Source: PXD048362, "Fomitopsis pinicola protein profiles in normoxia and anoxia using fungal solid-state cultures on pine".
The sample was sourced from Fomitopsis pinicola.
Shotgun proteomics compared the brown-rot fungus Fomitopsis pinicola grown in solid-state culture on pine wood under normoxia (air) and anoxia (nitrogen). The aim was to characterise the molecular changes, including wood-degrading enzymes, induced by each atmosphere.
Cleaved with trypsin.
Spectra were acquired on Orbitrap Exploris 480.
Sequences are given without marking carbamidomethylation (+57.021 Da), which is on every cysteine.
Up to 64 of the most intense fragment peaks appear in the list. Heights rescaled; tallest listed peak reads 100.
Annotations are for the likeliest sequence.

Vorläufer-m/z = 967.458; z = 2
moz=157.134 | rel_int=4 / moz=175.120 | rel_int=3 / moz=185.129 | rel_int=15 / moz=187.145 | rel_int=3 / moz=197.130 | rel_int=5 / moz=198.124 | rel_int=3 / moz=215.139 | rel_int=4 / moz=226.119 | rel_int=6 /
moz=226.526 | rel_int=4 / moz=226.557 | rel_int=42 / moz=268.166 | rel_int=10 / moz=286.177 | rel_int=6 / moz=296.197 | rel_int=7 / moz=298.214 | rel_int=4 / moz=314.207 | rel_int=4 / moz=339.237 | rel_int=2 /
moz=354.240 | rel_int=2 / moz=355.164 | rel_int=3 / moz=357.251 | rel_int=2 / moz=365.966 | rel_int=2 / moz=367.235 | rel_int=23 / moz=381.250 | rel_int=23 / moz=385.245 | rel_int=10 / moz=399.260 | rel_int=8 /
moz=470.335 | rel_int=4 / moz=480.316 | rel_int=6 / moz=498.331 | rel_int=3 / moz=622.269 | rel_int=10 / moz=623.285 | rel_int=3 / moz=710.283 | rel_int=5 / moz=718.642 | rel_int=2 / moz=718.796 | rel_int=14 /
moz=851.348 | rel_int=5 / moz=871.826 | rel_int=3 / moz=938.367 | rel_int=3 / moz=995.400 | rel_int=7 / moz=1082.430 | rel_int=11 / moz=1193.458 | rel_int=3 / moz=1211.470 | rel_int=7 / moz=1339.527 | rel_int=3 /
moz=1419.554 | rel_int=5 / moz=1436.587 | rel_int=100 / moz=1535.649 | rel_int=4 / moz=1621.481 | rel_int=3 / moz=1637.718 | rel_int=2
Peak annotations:
1436.59  y13
381.25  b4-H2O
185.13  b2
718.80  y13 2+
1082.43  y10
268.17  internal ALT-H2O
385.25  internal ALTV
622.27  y4
399.26  b4
1211.47  y11
995.40  y9
296.20  internal LTV-H2O
480.32  b5-H2O
286.18  internal ALT
226.12  internal PQ
197.13  internal VP
710.28  y13-NH3 2+
851.35  y7
1419.55  y13-NH3
298.21  b3
157.13  a2
470.34  a5
215.14  internal LT
314.21  internal LTV
1535.65  y14
1339.53  y12
355.16  internal PQE
938.37  y8
175.12  y1
187.15  internal LT-CO
198.12  internal PQ-CO
498.33  b5
1193.46  y11-H2O
Candidates:
- IALTVPQESGSGGDTCWR 0.99
Mods: only the fixed ones
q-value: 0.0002
Observed mass: 1932.901 Da
Order taken from the database: I1-A2, G12-D14, T15-W17